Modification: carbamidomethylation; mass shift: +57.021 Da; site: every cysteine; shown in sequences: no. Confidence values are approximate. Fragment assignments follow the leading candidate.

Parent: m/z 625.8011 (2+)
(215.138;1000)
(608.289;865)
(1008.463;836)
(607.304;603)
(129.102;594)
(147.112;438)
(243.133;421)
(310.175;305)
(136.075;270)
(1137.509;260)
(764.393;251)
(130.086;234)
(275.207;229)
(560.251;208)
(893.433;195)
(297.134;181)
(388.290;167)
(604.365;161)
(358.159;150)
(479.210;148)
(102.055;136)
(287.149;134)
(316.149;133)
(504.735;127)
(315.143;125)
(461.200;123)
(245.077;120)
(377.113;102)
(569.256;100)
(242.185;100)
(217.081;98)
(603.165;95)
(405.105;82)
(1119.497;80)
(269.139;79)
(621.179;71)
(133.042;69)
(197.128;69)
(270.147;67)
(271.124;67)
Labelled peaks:
- y1 +K, 147.112
- y2 +K, 275.207
- y3 +L, 388.290
- y5 +SE, 604.365
- y6 +C, 764.393
- y7 +E, 893.433
- y8 +D, 1008.463
- y8²⁺, 504.735
- y9 +E, 1137.509
- y9²⁺, 569.256
- b2 +LE, 243.133
- b3 +D, 358.159
- y1-H2O, 129.102
- y1-NH3, 130.086
- y9-H2O, 1119.497
- y9-H2O²⁺, 560.251
- a2, 215.138
- int SE, 217.081
- int LK, 242.185
- int ED, 245.077
- int ECS, 377.113
- int DEC, 405.105
- imm(E), 102.055
- imm(C(cam)), 133.042
Candidate sequences:
* LEDECSELKK, 0.99
Elemental formula: C51H87N13O21S
Calculated mass: 1249.5860 Da
Mass error: +1.3 ppm
Intensity explained: 65%
Bond coverage: 8 of 9
Measured neutral mass: 1249.588 Da

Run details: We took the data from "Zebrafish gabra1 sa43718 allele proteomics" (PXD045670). The sample was prepared from Danio rerio. Sample details: material: whole brain homogenate. enzyme=trypsin. Spectrometer: Q Exactive.